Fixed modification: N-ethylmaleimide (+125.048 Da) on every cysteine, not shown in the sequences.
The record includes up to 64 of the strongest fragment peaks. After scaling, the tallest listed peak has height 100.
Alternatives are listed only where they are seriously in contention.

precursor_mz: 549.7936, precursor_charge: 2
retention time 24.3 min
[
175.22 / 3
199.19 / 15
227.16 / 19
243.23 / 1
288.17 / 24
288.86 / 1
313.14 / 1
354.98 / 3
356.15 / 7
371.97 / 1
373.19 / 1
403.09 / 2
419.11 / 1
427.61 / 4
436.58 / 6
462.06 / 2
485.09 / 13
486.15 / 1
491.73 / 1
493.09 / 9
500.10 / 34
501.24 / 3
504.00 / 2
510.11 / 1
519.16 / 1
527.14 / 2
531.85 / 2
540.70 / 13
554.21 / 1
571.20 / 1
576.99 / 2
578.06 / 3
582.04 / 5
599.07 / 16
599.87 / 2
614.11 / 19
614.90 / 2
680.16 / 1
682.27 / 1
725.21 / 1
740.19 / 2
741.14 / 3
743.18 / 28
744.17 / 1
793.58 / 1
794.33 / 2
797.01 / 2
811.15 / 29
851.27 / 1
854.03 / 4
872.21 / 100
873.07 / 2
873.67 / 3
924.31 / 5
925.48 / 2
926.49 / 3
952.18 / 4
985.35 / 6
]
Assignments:
* 872.21 = y7+
* 500.10 = y4+
* 811.15 = b7+
* 743.18 = y6+
* 288.17 = y2+
* 227.16 = b2+
* 614.11 = y5+
* 599.07 = b5+
* 199.19 = a2+
* 540.70 = p-H2O++
* 485.09 = b4+
* 493.09 = y8++
* 356.15 = b3+
* 436.58 = y7++
* 985.35 = y8+
* 582.04 = b5-NH3+
* 924.31 = b8+
* 501.24 = y4+ iso1
* 873.07 = y7+ iso1
* 925.48 = b8+ iso1
* 599.87 = b5+ iso1
* 486.15 = b4+ iso1
* 744.17 = y6+ iso1
Likeliest peptide: ILEENPDIR [99%]
PTMs: none | Chemical formula: C47H79N13O17 | Calculated mass: 1097.5717 Da | Precursor error: +0.9 ppm | Bond coverage: 7 of 8 | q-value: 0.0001 | Precursor neutral mass: 1097.573 Da | Residues the ladder does not order: P6-D7

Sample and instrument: The protease used was trypsin. Peptides were fragmented with CID and the spectra were recorded on Orbitrap Fusion Lumos. Low-resolution MS/MS; allow 0.5 m/z on fragment masses.